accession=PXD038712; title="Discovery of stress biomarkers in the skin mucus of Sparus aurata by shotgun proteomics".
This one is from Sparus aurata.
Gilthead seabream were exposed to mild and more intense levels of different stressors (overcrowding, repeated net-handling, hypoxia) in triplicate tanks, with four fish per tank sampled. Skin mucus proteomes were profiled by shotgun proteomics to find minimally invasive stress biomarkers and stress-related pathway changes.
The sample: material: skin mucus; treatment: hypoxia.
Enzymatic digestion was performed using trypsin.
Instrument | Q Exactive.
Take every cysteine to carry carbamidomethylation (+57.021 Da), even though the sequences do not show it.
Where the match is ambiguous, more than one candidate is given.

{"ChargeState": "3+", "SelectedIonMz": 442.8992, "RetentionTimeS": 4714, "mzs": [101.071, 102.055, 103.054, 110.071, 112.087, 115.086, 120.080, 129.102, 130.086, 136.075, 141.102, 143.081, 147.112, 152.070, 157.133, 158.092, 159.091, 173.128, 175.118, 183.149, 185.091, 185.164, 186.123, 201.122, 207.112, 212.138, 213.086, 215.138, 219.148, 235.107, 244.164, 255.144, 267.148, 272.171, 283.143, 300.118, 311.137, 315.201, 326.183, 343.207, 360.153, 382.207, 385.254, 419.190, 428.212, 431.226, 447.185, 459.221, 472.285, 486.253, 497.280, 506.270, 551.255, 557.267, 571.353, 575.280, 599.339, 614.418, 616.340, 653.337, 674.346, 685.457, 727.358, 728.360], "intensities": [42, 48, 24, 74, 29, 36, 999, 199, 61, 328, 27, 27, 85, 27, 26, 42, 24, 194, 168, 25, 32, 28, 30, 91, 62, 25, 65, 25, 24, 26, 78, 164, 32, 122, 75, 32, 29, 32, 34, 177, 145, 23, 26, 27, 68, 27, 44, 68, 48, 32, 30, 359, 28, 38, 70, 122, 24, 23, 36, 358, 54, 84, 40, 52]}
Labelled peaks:
120.08  Imm-F
506.27  y4
653.34  y5
136.08  Imm-Y
343.21  y3
175.12  y1
255.14  y2-17
360.15  int. PDF
272.17  y2
575.28  b5
283.14  int. FY-28
428.21  b4
459.22  int. PDFV
213.09  int. PD
207.11  int. YA-28
674.35  b6
447.19  int. SPDF
158.09  y1-17
557.27  b5-18
326.18  y3-17
185.09  int. SP
300.12  int. SPD
112.09  Imm-R-17
311.14  int. FY
235.11  int. YA
Match: KSPDFVFYAPR - confident
Modifications: none; Chemical formula: C64H91N15O16; Precursor error: -0.8 ppm; Bond coverage: 7 of 10; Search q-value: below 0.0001; Taxon: Sparus aurata; Neutral mass: 1325.676 Da; Residues whose order the peaks leave open: K1-D4